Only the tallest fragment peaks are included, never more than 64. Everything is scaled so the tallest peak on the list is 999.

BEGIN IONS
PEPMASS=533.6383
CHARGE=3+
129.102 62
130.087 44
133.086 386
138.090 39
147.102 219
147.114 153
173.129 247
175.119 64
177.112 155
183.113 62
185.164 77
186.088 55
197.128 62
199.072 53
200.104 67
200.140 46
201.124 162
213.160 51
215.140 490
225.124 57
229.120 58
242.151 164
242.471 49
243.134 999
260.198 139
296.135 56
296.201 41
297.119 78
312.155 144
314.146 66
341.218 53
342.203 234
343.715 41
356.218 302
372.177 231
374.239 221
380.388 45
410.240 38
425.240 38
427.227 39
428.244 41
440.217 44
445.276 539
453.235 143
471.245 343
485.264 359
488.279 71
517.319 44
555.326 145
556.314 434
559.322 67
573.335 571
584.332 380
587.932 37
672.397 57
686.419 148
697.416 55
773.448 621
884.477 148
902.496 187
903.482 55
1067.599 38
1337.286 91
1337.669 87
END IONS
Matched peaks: 243.134 b2; 773.448 y7; 573.335 y5; 445.276 y4; 215.140 a2; 556.314 y5-NH3; 584.332 b5; 485.264 b4; 471.245 internal ELEV; 356.218 b3; 173.129 internal SL-CO; 342.203 internal LEV; 372.177 internal ELE; 374.239 y3; 902.496 y8; 242.151 internal LQ; 201.124 internal SL; 147.114 y1; 884.477 y8-H2O; 686.419 y6; 260.198 y2; 185.164 internal VL-CO; 200.104 internal QA; 314.146 internal QAN; 129.102 y1-H2O; 183.113 internal SL-H2O; 229.120 internal EV; 225.124 b2-H2O; 186.088 internal AN; 697.416 b6; 213.160 internal VL; 130.087 y1-NH3; 428.244 y4-NH3; 343.715 y6++; 427.227 internal LQAN
Best candidate: IELEVLESLQANLK - very high
Formula: C71H123N17O24
Mass error: +0.2 ppm
Matched intensity: 76%
Cleavages seen: 12 of 13
Neutral mass: 1597.893 Da
Residues whose order the peaks leave open: I1-E2

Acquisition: Sample source (organism): Verticillium dahliae JR2. The sample: strain: JR2; material: mycelium; medium: potato dextrose medium; time: 72 h growth; extract: GFP-Trap affinity pull-down. Digested with trypsin. The instrument in this experiment was Q Exactive HF. The software merged each recognised isotope cluster into one peak at charge 1.